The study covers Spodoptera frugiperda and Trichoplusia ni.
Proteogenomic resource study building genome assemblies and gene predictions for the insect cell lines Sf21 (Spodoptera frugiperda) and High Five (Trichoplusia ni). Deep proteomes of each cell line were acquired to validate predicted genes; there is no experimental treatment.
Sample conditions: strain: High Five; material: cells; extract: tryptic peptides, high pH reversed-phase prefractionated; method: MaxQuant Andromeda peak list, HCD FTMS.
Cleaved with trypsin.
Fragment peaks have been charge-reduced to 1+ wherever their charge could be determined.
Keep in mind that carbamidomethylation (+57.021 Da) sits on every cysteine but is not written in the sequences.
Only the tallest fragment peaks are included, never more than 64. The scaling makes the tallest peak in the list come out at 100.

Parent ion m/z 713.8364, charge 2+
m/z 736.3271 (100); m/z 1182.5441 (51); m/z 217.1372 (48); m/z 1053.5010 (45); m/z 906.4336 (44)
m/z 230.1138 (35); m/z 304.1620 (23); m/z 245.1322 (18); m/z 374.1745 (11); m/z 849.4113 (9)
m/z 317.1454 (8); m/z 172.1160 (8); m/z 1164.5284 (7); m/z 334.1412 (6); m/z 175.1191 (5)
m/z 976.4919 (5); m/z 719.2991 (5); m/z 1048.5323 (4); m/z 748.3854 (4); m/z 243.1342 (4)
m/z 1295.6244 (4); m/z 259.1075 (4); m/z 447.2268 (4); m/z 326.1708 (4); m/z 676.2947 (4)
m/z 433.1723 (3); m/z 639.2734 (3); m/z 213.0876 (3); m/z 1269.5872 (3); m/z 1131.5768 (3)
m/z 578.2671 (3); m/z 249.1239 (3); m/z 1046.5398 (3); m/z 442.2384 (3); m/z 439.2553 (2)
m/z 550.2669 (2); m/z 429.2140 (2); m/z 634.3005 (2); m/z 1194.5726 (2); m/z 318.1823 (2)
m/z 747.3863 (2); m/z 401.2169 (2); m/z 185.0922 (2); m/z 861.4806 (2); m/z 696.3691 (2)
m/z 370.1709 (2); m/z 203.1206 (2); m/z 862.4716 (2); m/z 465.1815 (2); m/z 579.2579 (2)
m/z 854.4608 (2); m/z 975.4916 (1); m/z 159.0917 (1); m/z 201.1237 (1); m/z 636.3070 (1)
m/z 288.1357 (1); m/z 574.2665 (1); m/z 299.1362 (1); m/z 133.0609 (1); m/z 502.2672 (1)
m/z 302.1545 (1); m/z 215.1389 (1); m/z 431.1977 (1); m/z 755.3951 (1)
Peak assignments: y1 +R = 175.1191, y2 +E = 304.1620, y5 +GYD = 639.2734, y6 +P = 736.3271, y7 +L = 849.4113, y8 +G = 906.4336, y9 +F = 1053.5010, y10 +E = 1182.5441, y11 +I = 1295.6244, b2 +MI = 245.1322, b3 +E = 374.1745, b5 +FG = 578.2671, y6-NH3 = 719.2991, y10-H2O = 1164.5284, a2 = 217.1372, a5 = 550.2669, internal-IE-CO = 215.1389, internal-IE = 243.1342, internal-FGL = 318.1823, internal-EFG = 334.1412, internal-PGYD = 433.1723, internal-IEFG = 447.2268
Hits: {"MIEFGLPGYDER": "confident"}
Modifications: none | Chemical formula: C64H95N15O20S | Error: -1.1 ppm | Explained intensity: 75% | Bond coverage: 9 of 11 | From protein: ATPase family AAA domain-containing protein 3A homolog (LOC113495539, A0A7E5VP72)